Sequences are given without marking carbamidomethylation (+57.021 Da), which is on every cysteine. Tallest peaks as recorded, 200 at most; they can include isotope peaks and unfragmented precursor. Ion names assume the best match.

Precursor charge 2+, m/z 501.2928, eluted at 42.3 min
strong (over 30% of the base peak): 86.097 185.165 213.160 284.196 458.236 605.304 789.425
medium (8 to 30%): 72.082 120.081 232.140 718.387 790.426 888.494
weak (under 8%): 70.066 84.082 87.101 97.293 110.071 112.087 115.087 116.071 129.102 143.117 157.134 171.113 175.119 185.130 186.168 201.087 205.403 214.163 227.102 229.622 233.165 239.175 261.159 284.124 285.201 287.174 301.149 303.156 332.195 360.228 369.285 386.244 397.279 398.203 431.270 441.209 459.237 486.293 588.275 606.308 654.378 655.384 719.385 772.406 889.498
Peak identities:
  70.066 immonium P
  72.082 immonium V
  86.097 immonium L/I
  87.101 immonium L/I iso1
  112.087 immonium R-NH3
  120.081 immonium F
  143.117 VA-CO internal
  157.134 AL-CO internal
  171.113 VA internal
  175.119 y1
  185.130 AL internal
  185.165 a2
  186.168 a2 iso1
  213.160 b2
  214.163 b2 iso1
  227.102 PE internal
  229.622 y4^2
  232.140 y2
  233.165 LF-CO internal
  261.159 LF internal
  284.124 PEG internal
  284.196 b3
  285.201 b3 iso1
  303.156 y5^2
  332.195 ALF internal
  369.285 a4
  397.279 b4
  441.209 y4-NH3
  458.236 y4
  459.237 y4 iso1
  588.275 y5-NH3
  605.304 y5
  606.308 y5 iso1
  718.387 y6
  719.385 y6 iso1
  789.425 y7
  790.426 y7 iso1
  888.494 y8
  889.498 y8 iso1
Interpretation: IVALFPEGR
ID confidence: 0.99
Close rivals: none
Modified residues: none
Mass error: +0.5 ppm
Explained intensity: 96%
Protein: Threonine synthase (CCNA_03510, A0A0H3CCG0)
Residues: 160-168
Neutral mass: 1000.571 Da
Order not fixed by the main ion series: P6-E7

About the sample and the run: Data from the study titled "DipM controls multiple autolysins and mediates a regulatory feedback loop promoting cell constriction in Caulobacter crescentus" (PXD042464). Species: Caulobacter vibrioides. Sample details: strain: NA1000 derivative; material: cells; extract: anti-FLAG co-immunoprecipitation after formaldehyde crosslinking. For digestion, trypsin was used. Precursors were fragmented using HCD; instrument: Q Exactive Plus.